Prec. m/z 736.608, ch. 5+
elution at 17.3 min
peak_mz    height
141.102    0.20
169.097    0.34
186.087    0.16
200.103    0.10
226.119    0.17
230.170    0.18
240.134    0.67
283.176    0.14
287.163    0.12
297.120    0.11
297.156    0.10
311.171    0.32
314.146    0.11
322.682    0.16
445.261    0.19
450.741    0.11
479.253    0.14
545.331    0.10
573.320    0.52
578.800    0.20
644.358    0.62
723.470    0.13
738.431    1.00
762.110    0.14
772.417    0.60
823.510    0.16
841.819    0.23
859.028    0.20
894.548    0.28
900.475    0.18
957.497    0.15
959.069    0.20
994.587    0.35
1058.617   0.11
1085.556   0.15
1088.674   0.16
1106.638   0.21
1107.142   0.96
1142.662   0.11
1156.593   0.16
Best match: [TMT6plex]-SQQAQQGQAPAAAPQAEAAAEK[TMT6plex]PK[TMT6plex]EEK[TMT6plex] - 0.99
PTMs: a TMT 6/10/11-plex tag on the N-terminus, a TMT 6/10/11-plex tag on K22, a TMT 6/10/11-plex tag on K24 and a TMT 6/10/11-plex tag on K27
Elemental formula: C147[13C]16H268N40[15N]4O51
Theoretical neutral mass: 3678.0148 Da
Explained intensity: 88%
Backbone bonds with an ion: 18 of 26
Protein: Polyadenylate-binding protein (CTHT_0042990, G0SAP2)
Position in protein: 745-771
Taxon: Chaetomium thermophilum
Measured neutral mass: 3678.004 Da
Residues whose order the peaks leave open: S1-Q2, P10-A12, A20-E21, P23-K27
Peak annotations: y5 = 1088.674, y6^2 = 723.470, y8^2 = 823.510, y9^2 = 859.028, y10^2 = 894.548, y11^2 = 959.069, y12^2 = 994.587, y13^2 = 1058.617, y14^2 = 1107.142, y14^3 = 738.431, y15^2 = 1142.662, y15^3 = 762.110, y18^3 = 841.819, b2 = 445.261, b3 = 573.320, b4 = 644.358, b5 = 772.417, b6 = 900.475, b7 = 957.497, b8 = 1085.556, b9 = 1156.593, a3 = 545.331, internal-AP-CO = 141.102, internal-AP = 169.097, internal-QG = 186.087, internal-QA = 200.103, internal-PQ = 226.119, internal-APA = 240.134, internal-QAP = 297.156, internal-APAA = 311.171, internal-QQG = 314.146, whole tag = 230.170

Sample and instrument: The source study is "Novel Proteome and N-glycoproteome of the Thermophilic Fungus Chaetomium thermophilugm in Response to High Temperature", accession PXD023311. The sample material stems from Thermochaetoides thermophila. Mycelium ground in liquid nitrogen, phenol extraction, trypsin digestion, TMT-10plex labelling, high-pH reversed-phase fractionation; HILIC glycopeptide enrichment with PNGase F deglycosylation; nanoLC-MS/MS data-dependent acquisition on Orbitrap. Recorded for this sample: strain: CGMCC 3.17990; material: mycelium; medium: CCM medium; time: 3 days growth; temperature: 30, 50 and 55 °C mixed in one TMT set; fraction: 4. For digestion, trypsin was used. Instrument = Q Exactive Plus; fragmentation = HCD.